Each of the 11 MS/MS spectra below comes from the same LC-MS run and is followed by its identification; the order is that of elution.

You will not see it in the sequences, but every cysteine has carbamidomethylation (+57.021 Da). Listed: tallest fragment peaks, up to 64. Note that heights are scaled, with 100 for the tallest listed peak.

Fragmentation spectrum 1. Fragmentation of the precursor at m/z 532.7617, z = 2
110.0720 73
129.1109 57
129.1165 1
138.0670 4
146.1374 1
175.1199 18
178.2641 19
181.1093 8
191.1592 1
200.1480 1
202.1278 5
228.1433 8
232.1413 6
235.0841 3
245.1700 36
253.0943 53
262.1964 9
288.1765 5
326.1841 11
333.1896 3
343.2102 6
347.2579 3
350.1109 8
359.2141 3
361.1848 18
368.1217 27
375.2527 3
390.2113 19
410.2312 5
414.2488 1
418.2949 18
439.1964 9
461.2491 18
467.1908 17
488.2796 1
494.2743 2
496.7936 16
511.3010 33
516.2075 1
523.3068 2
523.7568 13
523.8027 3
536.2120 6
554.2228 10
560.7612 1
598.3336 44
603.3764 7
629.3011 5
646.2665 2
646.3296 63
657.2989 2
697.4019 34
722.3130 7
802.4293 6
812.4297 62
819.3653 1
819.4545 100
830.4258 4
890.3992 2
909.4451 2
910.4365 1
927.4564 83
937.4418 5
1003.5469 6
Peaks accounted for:
* 175.12 = y1 +R
* 343.21 = y3 +PA
* 414.25 = y4 +A
* 511.30 = y5 +P
* 598.33 = y6 +S
* 697.40 = y7 +V
* 812.43 = y8 +D
* 927.46 = y9 +D
* 253.09 = b2 +HD
* 368.12 = b3 +D
* 467.19 = b4 +V
* 554.22 = b5 +S
* 722.31 = b7 +PA
* 819.37 = b8 +P
* 890.40 = b9 +A
* 326.18 = y3-NH3
* 494.27 = y5-NH3
* 909.45 = y9-H2O
* 910.44 = y9-NH3
* 235.08 = b2-H2O
* 350.11 = b3-H2O
* 536.21 = b5-H2O
* 439.20 = a4
* 523.76 = p-H2O++
* 110.07 = Imm-H
Best match: HDDVSPAPAR (prob. 99%)
Calculated monoisotopic mass: 1063.5047 Da
Matched intensity: 52%
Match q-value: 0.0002
Precursor neutral mass: 1063.509 Da

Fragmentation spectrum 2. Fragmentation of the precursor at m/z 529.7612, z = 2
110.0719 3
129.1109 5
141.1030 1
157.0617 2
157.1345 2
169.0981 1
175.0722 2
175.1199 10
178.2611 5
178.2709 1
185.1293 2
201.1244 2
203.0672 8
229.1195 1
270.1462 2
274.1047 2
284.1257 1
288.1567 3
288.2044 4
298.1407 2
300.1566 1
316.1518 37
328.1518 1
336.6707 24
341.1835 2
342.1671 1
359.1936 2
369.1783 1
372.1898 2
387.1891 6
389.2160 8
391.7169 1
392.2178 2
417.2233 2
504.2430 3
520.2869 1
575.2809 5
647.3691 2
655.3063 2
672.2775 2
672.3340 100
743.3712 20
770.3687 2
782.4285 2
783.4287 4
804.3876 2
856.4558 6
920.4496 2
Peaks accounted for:
* 175.12 = y1 +R
* 389.22 = y3 +VD
* 504.24 = y4 +D
* 575.28 = y5 +A
* 672.33 = y6 +P
* 336.67 = y6++
* 743.37 = y7 +A
* 372.19 = y7++
* 856.46 = y8 +L
* 203.07 = b2 +SD
* 316.15 = b3 +L
* 387.19 = b4 +A
* 655.31 = y6-NH3
* 298.14 = b3-H2O
* 369.18 = b4-H2O
* 175.07 = a2
* 288.16 = a3
* 359.19 = a4
* 141.10 = AP-CO internal
* 157.13 = LA-CO internal
* 169.10 = AP internal
* 185.13 = LA internal
* 201.12 = DL-CO internal
* 229.12 = DL internal
* 284.13 = PAD internal
* 300.16 = DLA internal
Best match: SDLAPADVDR (prob. 99%)
Calculated monoisotopic mass: 1057.5040 Da
Matched intensity: 84%
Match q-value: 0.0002
Precursor neutral mass: 1057.508 Da

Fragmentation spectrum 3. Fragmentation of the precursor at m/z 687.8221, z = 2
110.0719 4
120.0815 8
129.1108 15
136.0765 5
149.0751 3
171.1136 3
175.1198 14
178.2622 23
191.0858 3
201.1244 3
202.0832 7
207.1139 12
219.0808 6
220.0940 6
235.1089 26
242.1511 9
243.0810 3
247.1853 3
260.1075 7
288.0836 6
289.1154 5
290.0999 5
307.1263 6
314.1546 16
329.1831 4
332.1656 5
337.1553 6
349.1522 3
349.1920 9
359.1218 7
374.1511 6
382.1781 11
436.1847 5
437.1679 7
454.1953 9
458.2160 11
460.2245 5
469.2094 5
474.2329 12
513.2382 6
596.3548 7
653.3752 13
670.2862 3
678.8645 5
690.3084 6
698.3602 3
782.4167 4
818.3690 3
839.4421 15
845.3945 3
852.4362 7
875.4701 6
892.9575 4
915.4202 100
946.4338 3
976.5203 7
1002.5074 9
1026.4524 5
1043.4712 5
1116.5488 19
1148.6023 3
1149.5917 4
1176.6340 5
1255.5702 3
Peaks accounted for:
* 175.12 = y1 +R
* 474.23 = y4 +PSD
* 690.31 = y6 +SE
* 818.37 = y7 +Q
* 915.42 = y8 +P
* 458.22 = y8++
* 1043.47 = y9 +Q
* 219.08 = b2 +MS
* 332.17 = b3 +L
* 460.22 = b4 +Q
* 1026.45 = y9-NH3
* 513.24 = y9-H2O++
* 314.15 = b3-H2O
* 191.09 = a2
* 329.18 = SLQ internal
Best match: MSLQPQSEPSDR (prob. 99%)
Calculated monoisotopic mass: 1373.6245 Da
Matched intensity: 36%
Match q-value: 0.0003
Precursor neutral mass: 1373.630 Da

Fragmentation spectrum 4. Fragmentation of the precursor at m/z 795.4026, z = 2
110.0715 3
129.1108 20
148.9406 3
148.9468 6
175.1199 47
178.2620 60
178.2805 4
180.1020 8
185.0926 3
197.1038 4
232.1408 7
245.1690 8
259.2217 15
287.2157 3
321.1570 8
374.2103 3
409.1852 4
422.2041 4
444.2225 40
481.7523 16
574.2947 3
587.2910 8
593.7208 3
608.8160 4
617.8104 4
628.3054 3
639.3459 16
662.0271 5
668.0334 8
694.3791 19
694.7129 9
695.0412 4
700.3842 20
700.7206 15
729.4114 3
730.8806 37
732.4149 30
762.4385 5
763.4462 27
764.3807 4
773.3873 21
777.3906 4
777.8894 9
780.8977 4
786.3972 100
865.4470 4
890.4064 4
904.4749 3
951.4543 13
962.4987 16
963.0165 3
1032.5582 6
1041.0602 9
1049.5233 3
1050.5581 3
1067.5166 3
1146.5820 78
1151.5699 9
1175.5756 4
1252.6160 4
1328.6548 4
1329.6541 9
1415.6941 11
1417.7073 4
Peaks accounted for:
* 175.12 = y1 +R
* 639.35 = y5
* 865.45 = y7 +PE
* 962.50 = y8 +P
* 481.75 = y8++
* 1049.52 = y9 +S
* 1146.58 = y10 +P
* 730.88 = y13++ +TGR
* 444.22 = b4
* 628.31 = b6 +PS
* 951.45 = b9 +PPE
* 1151.57 = b11 +SL
* 1252.62 = b12 +T
* 1415.69 = b13 +Y
* 321.16 = y2-NH3
* 422.20 = y3-NH3
* 617.81 = b12-H2O++
* 786.40 = p-H2O++
* 185.09 = PS internal
Best match: ETGRPSPPESLTYR (prob. 99%)
Calculated monoisotopic mass: 1588.7845 Da
Matched intensity: 51%
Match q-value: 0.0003
Precursor neutral mass: 1588.791 Da

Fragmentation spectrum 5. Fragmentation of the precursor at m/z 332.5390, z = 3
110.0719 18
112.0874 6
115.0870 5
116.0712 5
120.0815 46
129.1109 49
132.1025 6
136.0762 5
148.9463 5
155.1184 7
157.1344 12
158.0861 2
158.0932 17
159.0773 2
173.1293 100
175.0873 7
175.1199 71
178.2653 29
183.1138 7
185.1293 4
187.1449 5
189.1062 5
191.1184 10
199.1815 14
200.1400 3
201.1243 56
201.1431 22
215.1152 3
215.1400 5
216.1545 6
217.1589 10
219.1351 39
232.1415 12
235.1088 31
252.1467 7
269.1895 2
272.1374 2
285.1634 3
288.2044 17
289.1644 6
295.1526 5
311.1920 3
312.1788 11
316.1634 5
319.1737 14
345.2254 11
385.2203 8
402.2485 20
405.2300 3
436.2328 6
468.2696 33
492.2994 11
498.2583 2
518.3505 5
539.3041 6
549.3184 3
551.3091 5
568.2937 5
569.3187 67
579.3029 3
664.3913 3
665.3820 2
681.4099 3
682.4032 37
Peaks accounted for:
* 175.12 = y1 +R
* 312.18 = y2 +H
* 468.27 = y4 +GV
* 569.32 = y5 +T
* 285.16 = y5++
* 682.40 = y6 +L
* 201.12 = b2 +IS
* 158.09 = y1-NH3
* 295.15 = y2-NH3
* 551.31 = y5-H2O
* 664.39 = y6-H2O
* 665.38 = y6-NH3
* 183.11 = b2-H2O
* 402.25 = b8-H2O++
* 173.13 = a2
* 159.08 = TG internal
* 187.14 = LT-CO internal
* 215.14 = LT internal
* 110.07 = Imm-H
* 112.09 = Imm-R-NH3
Best match: ISLLTGVHR (prob. 99%)
Calculated monoisotopic mass: 994.5924 Da
Matched intensity: 51%
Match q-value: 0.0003
Precursor neutral mass: 994.595 Da

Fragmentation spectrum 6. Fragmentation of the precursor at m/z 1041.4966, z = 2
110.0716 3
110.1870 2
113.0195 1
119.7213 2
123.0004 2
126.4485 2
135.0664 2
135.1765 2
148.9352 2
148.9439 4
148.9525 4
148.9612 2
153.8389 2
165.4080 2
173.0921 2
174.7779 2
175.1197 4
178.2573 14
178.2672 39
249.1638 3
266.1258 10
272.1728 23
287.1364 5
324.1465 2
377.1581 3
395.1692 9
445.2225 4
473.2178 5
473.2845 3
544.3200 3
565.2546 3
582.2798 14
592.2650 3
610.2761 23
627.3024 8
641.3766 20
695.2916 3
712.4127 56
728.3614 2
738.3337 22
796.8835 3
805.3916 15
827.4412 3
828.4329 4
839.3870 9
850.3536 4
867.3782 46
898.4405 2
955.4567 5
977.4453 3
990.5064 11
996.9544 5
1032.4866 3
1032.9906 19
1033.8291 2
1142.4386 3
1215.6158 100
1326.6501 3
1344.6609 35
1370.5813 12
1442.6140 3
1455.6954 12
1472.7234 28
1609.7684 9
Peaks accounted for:
* 175.12 = y1 +R
* 473.28 = y5
* 544.32 = y6 +A
* 641.38 = y7 +P
* 712.41 = y8 +A
* 827.44 = y9 +D
* 990.51 = y10 +Y
* 1215.62 = y12 +PQ
* 1344.66 = y13 +E
* 1472.72 = y14 +Q
* 1609.77 = y15 +H
* 805.39 = y15++
* 898.44 = y16++ +W
* 955.46 = y17++ +N
* 173.09 = b2 +TA
* 287.14 = b3 +N
* 473.22 = b4 +W
* 610.28 = b5 +H
* 738.33 = b6 +Q
* 867.38 = b7 +E
* 1370.58 = b11
* 1326.65 = y13-H2O
* 1455.70 = y14-NH3
* 796.88 = y15-NH3++
* 592.27 = b5-H2O
* 850.35 = b7-NH3
* 445.22 = a4
* 582.28 = a5
* 839.39 = a7
* 1032.49 = p-H2O++
* 1032.99 = p-NH3++
* 266.13 = HQ internal
* 324.15 = WH internal
* 377.16 = HQE-H2O internal
* 395.17 = HQE internal
* 110.07 = Imm-H
Best match: TANWHQEPQYDAPAGGLAR (prob. 99%)
Calculated monoisotopic mass: 2080.9715 Da
Matched intensity: 78%
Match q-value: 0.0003
Precursor neutral mass: 2080.979 Da

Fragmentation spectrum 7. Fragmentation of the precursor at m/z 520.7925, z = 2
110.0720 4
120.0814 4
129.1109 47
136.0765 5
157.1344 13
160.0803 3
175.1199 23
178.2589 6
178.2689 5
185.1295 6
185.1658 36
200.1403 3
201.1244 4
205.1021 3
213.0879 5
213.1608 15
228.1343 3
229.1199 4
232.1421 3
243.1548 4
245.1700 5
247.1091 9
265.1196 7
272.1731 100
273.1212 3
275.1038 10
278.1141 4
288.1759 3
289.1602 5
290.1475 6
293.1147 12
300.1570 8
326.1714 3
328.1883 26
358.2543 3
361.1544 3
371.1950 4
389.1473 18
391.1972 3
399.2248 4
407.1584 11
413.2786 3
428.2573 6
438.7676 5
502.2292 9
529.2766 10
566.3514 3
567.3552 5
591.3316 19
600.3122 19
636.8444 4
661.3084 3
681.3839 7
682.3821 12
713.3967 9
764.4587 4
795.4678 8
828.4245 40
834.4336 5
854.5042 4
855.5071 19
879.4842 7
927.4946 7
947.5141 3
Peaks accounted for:
* 175.12 = y1 +R
* 272.17 = y2 +P
* 529.28 = y5 +AAD
* 600.31 = y6 +A
* 713.40 = y7 +L
* 828.42 = y8 +D
* 927.49 = y9 +V
* 213.16 = b2 +IV
* 328.19 = b3 +D
* 185.17 = a2
* 157.13 = LA-CO internal
* 185.13 = LA internal
* 201.12 = DL-CO internal
* 213.09 = DP internal
* 229.12 = DL internal
* 300.16 = DLA internal
* 371.20 = DLAA internal
* 399.22 = VDLA internal
Best match: IVDLAAADPR (prob. 99%)
Calculated monoisotopic mass: 1039.5662 Da
Matched intensity: 51%
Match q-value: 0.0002
Precursor neutral mass: 1039.570 Da

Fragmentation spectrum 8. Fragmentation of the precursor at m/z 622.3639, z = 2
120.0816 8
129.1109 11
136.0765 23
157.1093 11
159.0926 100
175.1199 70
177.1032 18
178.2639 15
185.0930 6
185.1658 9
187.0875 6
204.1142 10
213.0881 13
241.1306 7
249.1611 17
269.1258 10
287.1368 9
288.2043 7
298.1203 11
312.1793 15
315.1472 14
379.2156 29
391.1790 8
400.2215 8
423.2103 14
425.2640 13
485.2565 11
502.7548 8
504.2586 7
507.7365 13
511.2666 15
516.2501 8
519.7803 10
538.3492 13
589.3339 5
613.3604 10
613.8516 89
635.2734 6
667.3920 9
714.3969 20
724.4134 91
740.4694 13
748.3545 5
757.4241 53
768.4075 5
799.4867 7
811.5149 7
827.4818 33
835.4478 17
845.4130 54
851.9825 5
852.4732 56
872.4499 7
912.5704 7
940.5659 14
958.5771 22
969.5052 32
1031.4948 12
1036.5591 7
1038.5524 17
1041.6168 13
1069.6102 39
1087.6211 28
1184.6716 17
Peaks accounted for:
* 175.12 = y1 +R
* 740.47 = y6
* 811.51 = y7 +A
* 958.58 = y8 +F
* 1087.62 = y9 +E
* 504.26 = b4
* 714.40 = b6 +PL
* 827.48 = b7 +I
* 940.57 = b8 +I
* 1069.61 = b9 +E
* 157.11 = y1-H2O
* 287.14 = y2-NH3
* 400.22 = y3-NH3
* 269.13 = b2-NH3
* 799.49 = a7
* 912.57 = a8
* 1041.62 = a9
* 613.36 = p-H2O++
* 613.85 = p-NH3++
* 120.08 = Imm-F
Best match: REFAPLIIER (prob. 99%)
Calculated monoisotopic mass: 1242.7085 Da
Matched intensity: 34%
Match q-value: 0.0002
Precursor neutral mass: 1242.713 Da
Likely co-fragmented peptide: GFWQGEIIHR [z=2] - y2 312.18, b3 391.18, y3 425.26, y4 538.35, y5 667.39, y6 724.41, y7 852.47, y8 1038.55

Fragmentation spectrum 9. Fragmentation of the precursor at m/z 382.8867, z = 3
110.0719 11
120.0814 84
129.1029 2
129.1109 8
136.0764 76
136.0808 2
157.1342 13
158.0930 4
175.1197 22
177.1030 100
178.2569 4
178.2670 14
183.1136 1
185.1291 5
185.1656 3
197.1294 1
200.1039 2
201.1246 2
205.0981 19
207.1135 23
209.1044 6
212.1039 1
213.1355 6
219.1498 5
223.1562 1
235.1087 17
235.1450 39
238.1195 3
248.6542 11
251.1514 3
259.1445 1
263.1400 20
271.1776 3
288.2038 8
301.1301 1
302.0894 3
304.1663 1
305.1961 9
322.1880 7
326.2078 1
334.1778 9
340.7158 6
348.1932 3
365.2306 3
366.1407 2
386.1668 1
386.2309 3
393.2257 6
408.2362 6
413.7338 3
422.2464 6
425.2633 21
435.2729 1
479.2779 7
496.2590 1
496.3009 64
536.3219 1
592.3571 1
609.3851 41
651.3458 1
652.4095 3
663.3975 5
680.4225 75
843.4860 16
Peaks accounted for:
* 175.12 = y1 +R
* 288.20 = y2 +I
* 425.26 = y3 +H
* 213.14 = y3++
* 496.30 = y4 +A
* 248.65 = y4++
* 609.39 = y5 +I
* 305.20 = y5++
* 680.42 = y6 +A
* 340.72 = y6++
* 843.49 = y7 +Y
* 422.25 = y7++
* 205.10 = b2 +GF
* 304.17 = b3 +V
* 651.35 = b6 +YAI
* 158.09 = y1-NH3
* 271.18 = y2-NH3
* 408.24 = y3-NH3
* 479.28 = y4-NH3
* 592.36 = y5-NH3
* 663.40 = y6-NH3
* 413.73 = y7-NH3++
* 177.10 = a2
* 157.13 = AI-CO internal
* 185.13 = AI internal
* 207.11 = YA-CO internal
* 209.10 = AH internal
* 223.16 = HI-CO internal
* 235.11 = YA internal
* 235.15 = VY-CO internal
* 251.15 = HI internal
* 263.14 = VY internal
* 322.19 = IAH internal
* 334.18 = VYA internal
* 348.19 = YAI internal
* 393.23 = AIAH internal
* 435.27 = IAHI internal
* 110.07 = Imm-H
* 120.08 = Imm-F
* 136.08 = Imm-Y
Best match: GFVYAIAHIR (prob. 99%)
Calculated monoisotopic mass: 1145.6346 Da
Matched intensity: 92%
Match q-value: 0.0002
Precursor neutral mass: 1145.638 Da

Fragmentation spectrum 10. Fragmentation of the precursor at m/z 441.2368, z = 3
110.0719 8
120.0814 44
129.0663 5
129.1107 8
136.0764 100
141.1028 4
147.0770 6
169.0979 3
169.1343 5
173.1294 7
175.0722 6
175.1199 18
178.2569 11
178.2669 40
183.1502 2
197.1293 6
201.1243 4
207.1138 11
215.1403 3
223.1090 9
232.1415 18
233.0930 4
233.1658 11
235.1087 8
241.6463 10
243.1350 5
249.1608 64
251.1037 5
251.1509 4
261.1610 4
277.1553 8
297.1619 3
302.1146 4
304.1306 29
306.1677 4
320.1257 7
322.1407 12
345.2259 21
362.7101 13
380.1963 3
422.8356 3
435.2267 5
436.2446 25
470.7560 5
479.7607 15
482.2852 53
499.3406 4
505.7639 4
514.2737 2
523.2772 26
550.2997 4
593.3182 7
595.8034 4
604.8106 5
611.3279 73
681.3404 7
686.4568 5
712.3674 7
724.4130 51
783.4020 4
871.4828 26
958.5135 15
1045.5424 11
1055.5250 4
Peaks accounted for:
* 175.12 = y1 +R
* 232.14 = y2 +G
* 345.23 = y3 +L
* 482.29 = y4 +H
* 241.65 = y4++
* 611.33 = y5 +E
* 306.17 = y5++
* 724.41 = y6 +L
* 362.71 = y6++
* 871.48 = y7 +F
* 436.24 = y7++
* 958.51 = y8 +S
* 479.76 = y8++
* 1045.54 = y9 +S
* 523.28 = y9++
* 604.81 = y10++ +Y
* 277.16 = b2 +LY
* 593.32 = y5-H2O
* 297.16 = y5-H2O++
* 470.76 = y8-H2O++
* 514.27 = y9-H2O++
* 595.80 = y10-H2O++
* 249.16 = a2
* 147.08 = SS-CO internal
* 175.07 = SS internal
* 207.11 = SF-CO internal
* 215.14 = LE-CO internal
* 223.11 = YS-CO internal
* 233.09 = YS-H2O internal
* 233.17 = FL-CO internal
* 235.11 = SF internal
* 243.14 = LE internal
* 251.10 = YS internal
* 251.15 = HL internal
* 261.16 = FL internal
* 304.13 = SSF-H2O internal
* 322.14 = SSF internal
* 380.20 = LEH internal
* 435.23 = SSFL internal
* 110.07 = Imm-H
* 120.08 = Imm-F
* 136.08 = Imm-Y
Best match: LYSSFLEHLGR (prob. 99%)
Calculated monoisotopic mass: 1320.6826 Da
Matched intensity: 83%
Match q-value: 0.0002
Precursor neutral mass: 1320.689 Da

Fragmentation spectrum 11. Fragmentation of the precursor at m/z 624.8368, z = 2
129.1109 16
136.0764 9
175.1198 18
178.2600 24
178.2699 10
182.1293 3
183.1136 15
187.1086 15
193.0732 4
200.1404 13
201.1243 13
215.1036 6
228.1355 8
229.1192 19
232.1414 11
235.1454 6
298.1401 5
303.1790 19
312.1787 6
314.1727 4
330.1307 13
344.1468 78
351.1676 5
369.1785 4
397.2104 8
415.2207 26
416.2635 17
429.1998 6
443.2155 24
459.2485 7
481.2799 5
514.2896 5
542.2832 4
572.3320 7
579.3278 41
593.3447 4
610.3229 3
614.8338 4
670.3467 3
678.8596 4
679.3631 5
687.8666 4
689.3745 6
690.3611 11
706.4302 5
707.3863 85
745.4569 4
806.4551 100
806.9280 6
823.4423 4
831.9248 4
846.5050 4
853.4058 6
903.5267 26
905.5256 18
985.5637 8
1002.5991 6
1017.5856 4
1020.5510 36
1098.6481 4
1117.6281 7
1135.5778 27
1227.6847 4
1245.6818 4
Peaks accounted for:
* 175.12 = y1 +R
* 232.14 = y2 +G
* 303.18 = y3 +A
* 416.26 = y4 +L
* 579.33 = y5 +Y
* 707.39 = y6 +Q
* 806.46 = y7 +V
* 905.53 = y8 +V
* 1020.55 = y9 +D
* 1135.58 = y10 +D
* 229.12 = b2 +LD
* 344.15 = b3 +D
* 443.22 = b4 +V
* 542.28 = b5 +V
* 670.35 = b6 +Q
* 690.36 = y6-NH3
* 201.12 = a2
* 415.22 = a4
* 514.29 = a5
* 187.11 = DV-CO internal
* 200.14 = VQ-CO internal
* 215.10 = DV internal
* 228.14 = VQ internal
* 314.17 = DVV internal
* 330.13 = DDV internal
* 429.20 = DDVV internal
* 136.08 = Imm-Y
Best match: LDDVVQYLAGR (prob. 99%)
Calculated monoisotopic mass: 1247.6510 Da
Matched intensity: 72%
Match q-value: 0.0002
Precursor neutral mass: 1247.659 Da

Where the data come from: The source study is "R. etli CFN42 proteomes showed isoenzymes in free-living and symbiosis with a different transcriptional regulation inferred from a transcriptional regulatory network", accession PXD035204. In terms of species, the sample is from Rhizobium etli CFN 42. Comparative proteomics of Rhizobium etli CFN42 grown free-living for 6 h in ammonium-succinate minimal medium versus bacteroids isolated from Phaseolus vulgaris nodules at 18 days post-inoculation. Protein profiles were used to identify condition-specific isoenzymes and to infer transcriptional regulatory networks for each state. Proteins were proteolysed with trypsin. These are HCD spectra acquired on LTQ.